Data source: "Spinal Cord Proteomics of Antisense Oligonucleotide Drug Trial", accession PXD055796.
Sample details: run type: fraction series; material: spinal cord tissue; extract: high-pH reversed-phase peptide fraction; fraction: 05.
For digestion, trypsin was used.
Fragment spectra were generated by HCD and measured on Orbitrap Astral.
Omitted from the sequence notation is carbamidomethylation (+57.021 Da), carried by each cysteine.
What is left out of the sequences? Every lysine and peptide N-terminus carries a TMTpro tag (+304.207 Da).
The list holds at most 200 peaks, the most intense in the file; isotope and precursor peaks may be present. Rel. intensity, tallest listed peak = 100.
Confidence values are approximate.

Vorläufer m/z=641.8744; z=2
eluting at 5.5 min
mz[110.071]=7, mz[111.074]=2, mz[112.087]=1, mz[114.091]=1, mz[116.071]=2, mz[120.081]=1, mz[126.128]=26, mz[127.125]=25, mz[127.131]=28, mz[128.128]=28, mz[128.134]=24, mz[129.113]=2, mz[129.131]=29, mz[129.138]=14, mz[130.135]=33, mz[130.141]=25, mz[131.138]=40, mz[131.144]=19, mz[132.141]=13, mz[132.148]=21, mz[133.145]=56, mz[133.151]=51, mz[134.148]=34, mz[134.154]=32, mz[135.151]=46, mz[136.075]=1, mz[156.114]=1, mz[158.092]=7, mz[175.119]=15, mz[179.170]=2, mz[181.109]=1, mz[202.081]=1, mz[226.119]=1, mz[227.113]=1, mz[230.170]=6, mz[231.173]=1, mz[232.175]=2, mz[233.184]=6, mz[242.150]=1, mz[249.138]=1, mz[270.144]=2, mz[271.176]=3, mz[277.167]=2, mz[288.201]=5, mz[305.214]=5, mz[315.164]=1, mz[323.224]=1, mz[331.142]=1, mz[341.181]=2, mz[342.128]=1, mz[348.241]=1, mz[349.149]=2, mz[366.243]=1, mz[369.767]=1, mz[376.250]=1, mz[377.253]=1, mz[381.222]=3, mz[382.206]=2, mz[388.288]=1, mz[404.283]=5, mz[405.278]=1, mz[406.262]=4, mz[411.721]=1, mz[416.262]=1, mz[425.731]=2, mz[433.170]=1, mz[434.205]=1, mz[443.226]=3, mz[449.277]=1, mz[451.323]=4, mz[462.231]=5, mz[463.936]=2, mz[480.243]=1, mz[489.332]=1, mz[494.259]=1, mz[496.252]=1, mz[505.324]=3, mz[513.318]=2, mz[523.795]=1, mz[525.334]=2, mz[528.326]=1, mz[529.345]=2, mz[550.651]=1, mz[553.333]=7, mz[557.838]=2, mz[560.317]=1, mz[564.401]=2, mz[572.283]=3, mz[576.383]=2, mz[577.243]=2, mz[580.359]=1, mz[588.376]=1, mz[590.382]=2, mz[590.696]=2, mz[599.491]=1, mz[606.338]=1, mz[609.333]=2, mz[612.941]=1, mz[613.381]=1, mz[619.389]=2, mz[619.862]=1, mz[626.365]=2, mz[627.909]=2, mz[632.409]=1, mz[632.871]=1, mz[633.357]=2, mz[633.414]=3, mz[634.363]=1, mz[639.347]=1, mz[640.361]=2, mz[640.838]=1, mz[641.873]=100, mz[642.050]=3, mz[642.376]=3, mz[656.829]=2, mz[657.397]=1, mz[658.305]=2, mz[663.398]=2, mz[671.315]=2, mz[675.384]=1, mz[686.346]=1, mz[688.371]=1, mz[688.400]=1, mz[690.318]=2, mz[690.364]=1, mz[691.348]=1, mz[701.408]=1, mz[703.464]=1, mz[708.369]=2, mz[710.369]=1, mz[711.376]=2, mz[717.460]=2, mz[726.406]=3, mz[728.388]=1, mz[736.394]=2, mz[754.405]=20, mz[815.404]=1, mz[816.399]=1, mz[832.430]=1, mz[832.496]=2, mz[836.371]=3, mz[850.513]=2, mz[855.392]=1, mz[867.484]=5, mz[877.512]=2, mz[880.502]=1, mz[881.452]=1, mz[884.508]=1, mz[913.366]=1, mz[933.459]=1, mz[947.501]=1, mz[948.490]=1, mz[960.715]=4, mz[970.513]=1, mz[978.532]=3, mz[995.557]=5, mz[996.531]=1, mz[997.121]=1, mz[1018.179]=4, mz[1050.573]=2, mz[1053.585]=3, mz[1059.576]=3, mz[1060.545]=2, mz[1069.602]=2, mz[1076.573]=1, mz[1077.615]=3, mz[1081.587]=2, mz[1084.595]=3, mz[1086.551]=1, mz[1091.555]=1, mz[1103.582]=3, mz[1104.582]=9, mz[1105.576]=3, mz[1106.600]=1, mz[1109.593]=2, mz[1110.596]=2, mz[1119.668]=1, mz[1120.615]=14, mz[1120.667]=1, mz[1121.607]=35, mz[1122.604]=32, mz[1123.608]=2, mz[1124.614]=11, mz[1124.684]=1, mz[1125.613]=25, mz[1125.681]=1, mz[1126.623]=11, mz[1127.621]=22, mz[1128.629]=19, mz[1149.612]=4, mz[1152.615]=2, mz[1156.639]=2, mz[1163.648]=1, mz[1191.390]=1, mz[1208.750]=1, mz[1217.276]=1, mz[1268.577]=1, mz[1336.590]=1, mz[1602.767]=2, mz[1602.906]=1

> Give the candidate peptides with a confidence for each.
TFSNLQIR
Conf.: very high, 99%

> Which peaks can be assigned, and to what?
641.873 [precursor^2+]; 133.145 [reporter ion]; 133.151 [reporter ion]; 135.151 [reporter ion]; 131.138 [reporter ion]; 134.148 [reporter ion]; 130.135 [reporter ion]; 134.154 [reporter ion]; 129.131 [reporter ion]; 127.131 [reporter ion]; 128.128 [reporter ion]; 126.128 [reporter ion]; 127.125 [reporter ion]; 130.141 [reporter ion]; 128.134 [reporter ion]; 132.148 [reporter ion]; 754.405 [b4]; 131.144 [reporter ion]; 175.119 [y1]; 129.138 [reporter ion]; 132.141 [reporter ion]; 158.092 [y1-NH3]; 553.333 [b2]; 462.231 [int FSNL]; 995.557 [b6]; 288.201 [y2]; 867.484 [b5]; 305.214 [cleaved tag]; 406.262 [b1]; 443.226 [int SNLQ]; 271.176 [y2-NH3]; 726.406 [a4]; 978.532 [b6-NH3]; 642.376 [precursor^2+ isotope]; 626.365 [y5-NH3]; 736.394 [b4-H2O]; 529.345 [y4]; 633.357 [precursor-NH3^2+]; 525.334 [a2]; 349.149 [int FSN]; 129.113 [R immonium]; 416.262 [y3]; 120.081 [F immonium]; 112.087 [R-NH3 immonium]; 315.164 [int SNL]; 331.142 [int FSN-H2O]; 632.871 [precursor-H2O^2+]

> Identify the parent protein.
Glial fibrillary acidic protein (GFAP, P14136), residues 383 to 390.